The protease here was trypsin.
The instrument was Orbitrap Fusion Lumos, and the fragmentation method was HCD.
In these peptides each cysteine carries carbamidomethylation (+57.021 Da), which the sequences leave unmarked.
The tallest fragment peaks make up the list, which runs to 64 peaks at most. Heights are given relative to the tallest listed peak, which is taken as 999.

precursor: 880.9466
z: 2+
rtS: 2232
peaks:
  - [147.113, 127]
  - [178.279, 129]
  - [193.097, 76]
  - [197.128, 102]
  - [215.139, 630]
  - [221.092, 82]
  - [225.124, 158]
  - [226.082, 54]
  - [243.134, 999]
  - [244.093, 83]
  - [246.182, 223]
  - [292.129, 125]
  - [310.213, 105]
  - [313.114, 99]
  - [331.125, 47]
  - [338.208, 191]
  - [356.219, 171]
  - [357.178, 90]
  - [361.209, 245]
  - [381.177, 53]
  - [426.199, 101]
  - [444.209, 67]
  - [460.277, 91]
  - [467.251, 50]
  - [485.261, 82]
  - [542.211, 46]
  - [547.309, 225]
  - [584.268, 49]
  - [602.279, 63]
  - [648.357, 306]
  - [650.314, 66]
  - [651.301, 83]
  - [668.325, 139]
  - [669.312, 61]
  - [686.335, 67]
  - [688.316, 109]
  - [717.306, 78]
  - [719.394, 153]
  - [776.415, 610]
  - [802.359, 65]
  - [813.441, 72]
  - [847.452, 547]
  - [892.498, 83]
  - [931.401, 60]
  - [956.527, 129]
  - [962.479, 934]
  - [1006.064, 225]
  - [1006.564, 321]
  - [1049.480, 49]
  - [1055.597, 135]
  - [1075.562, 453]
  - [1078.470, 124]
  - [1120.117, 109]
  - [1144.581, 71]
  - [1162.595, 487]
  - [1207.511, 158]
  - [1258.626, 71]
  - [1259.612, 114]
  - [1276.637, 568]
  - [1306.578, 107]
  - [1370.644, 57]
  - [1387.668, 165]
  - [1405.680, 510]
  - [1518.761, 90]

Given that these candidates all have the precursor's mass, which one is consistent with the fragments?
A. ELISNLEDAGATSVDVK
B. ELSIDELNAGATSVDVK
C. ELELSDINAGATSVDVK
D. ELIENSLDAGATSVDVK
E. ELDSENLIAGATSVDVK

Choice D, ELIENSLDAGATSVDVK. b and y ions matched in the spectrum: 14 for A, 11 for B, 13 for C, 19 for D and 11 for E.

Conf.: 0.99
Annotated peaks:
  147.11 y1
  215.14 a2
  225.12 b2-H2O
  226.08 internal-EN-H2O
  243.13 b2
  244.09 internal-EN
  246.18 y2
  313.11 internal-ENS-H2O
  331.13 internal-ENS
  338.21 b3-H2O
  356.22 b3
  357.18 internal-IEN
  361.21 y3
  444.21 internal-IENS
  460.28 y4
  467.25 b4-H2O
  485.26 b4
  547.31 y5
  648.36 y6
  668.33 b6-H2O
  669.31 b6-NH3
  686.34 b6
  719.39 y7
  776.42 y8
  847.45 y9
  962.48 y10
  1075.56 y11
  1144.58 y12-H2O
  1162.60 y12
  1258.63 y13-H2O
  1259.61 y13-NH3
  1276.64 y13
  1387.67 y14-H2O
  1405.68 y14
  1518.76 y15